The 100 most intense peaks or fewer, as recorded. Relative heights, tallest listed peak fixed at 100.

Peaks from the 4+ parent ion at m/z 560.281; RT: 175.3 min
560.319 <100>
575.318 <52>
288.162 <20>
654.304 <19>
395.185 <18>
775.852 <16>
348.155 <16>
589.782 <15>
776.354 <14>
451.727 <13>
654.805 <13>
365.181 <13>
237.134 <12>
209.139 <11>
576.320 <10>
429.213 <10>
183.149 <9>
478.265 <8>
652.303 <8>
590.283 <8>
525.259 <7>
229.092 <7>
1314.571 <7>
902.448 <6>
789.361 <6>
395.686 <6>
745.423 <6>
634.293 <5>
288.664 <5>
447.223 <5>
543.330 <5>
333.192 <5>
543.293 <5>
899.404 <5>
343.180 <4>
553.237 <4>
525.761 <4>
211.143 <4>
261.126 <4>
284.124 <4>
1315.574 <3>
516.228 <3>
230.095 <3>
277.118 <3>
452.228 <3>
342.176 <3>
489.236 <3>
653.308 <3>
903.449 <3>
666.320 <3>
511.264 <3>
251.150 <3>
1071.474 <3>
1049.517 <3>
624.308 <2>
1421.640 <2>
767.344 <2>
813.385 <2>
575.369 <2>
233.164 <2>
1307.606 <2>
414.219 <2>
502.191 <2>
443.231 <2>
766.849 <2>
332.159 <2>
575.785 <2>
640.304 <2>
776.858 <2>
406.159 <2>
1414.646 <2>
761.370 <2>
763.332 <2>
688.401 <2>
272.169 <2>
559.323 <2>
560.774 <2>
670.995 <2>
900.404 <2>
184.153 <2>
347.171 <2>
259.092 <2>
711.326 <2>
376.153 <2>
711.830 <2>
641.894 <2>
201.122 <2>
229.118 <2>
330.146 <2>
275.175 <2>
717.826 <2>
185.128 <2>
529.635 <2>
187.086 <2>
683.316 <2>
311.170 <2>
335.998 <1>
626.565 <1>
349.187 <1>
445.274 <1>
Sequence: HVDNSVHLFEEWGLPIW(diox)K
ID confidence: very likely
Monoisotopic mass: 2237.0906 Da; Share of listed intensity explained: 62%; Backbone bonds with an ion: 13 of 17; Protein match: Adenylylsulfate reductase, alpha subunit (apsA, Q8KE27); Protein's organism: Chlorobaculum tepidum; Measured neutral mass: 2237.095 Da
Assignments: 183.149 [int(LP-CO)], 184.153 [int(LP-CO) iso1], 209.139 [a2], 211.143 [int(LP)], 237.134 [b2], 251.150 [int(HL)], 259.092 [int(EE)], 277.118 [int(FE)], 288.162 [y4²⁺], 288.664 [y4²⁺ iso1], 332.159 [int(IW(diox))], 347.171 [y2-H2O], 348.155 [y2-NH3], 365.181 [y2], 395.185 [b7²⁺], 395.686 [b7²⁺ iso1], 406.159 [int(FEE)], 429.213 [int(PIW(diox))], 451.727 [b8²⁺], 452.228 [b8²⁺ iso1], 478.265 [y3], 502.191 [int(EEWG)], 525.259 [b9²⁺], 525.761 [b9²⁺ iso1], 553.237 [b5], 575.318 [y4], 576.320 [y4 iso1], 589.782 [b10²⁺], 590.283 [b10²⁺ iso1], 624.308 [a6], 634.293 [b6-H2O], 652.303 [b6], 653.308 [b6 iso1], 654.304 [b11²⁺], 654.805 [b11²⁺ iso1], 688.401 [y5], 745.423 [y6], 761.370 [a7], 766.849 [b13-H2O²⁺], 767.344 [b13-NH3²⁺], 775.852 [b13²⁺], 776.354 [b13²⁺ iso1], 776.858 [b13²⁺ iso2], 789.361 [b7], 902.448 [b8], 903.449 [b8 iso1], 1049.517 [b9], 1307.606 [b11]

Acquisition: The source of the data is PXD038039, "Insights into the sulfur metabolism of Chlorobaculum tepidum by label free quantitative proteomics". Source species: Chlorobaculum tepidum TLS. Sample details: material: whole cell lysate; time: 20 hours post incubation. Proteolytic enzyme: trypsin. The peptide ions were fragmented by HCD.